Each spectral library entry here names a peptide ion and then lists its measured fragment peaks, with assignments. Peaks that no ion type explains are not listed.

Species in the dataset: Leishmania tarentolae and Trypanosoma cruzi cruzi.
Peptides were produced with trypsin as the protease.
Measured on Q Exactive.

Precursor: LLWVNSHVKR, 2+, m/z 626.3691
159.09;100 "immonium W"|175.12;27 "y1"|199.18;61 "a2"|227.17;23 "b2"|258.16;18 "int(WV-CO)"
272.17;6 "int(LW-CO)"|286.15;8 "int(WV)"|300.17;8 "int(LW)"|303.21;10 "y2"|370.71;12 "y6++"
402.28;8 "y3"|413.25;22 "b3"|420.25;16 "y7++"|504.77;25 "y8-NH3++"|513.28;82 "y8++"
539.34;11 "y4"|569.83;33 "y9++"|617.85;4 "precursor-NH3++"|740.41;74 "y6"|822.46;6 "y7-NH3"
839.48;74 "y7"|1025.56;80 "y8"
Assignment confidence: confident

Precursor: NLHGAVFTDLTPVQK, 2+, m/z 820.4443
129.10;11 "y1-H2O"|147.11;9 "y1"|169.13;7 "int(PV-CO)"|195.09;10 "int(HG)"|197.13;6 "int(PV)"
200.14;10 "a2"|257.16;10 "y2-H2O"|258.14;29 "y2-NH3"|266.12;11 "int(HGA)"|275.17;24 "y2"
325.19;22 "int(PVQ)"|347.18;27 "b3-H2O"|365.19;45 "b3"|422.21;14 "b4"|454.27;7 "y4-NH3"
465.26;6 "a5"|471.29;100 "y4"|493.25;20 "b5"|564.33;6 "a6"|572.34;14 "y5"
592.32;26 "b6"|685.43;9 "y6"|706.88;67 "y13++"|739.39;9 "b7"|955.46;17 "b9"
1048.56;26 "y9"|1068.54;7 "b10"|1147.63;18 "y10"|1151.57;15 "b11-H2O"|1169.59;17 "b11"
1218.67;15 "y11"|1275.69;49 "y12"|1412.76;6 "y13"
Assignment confidence: confident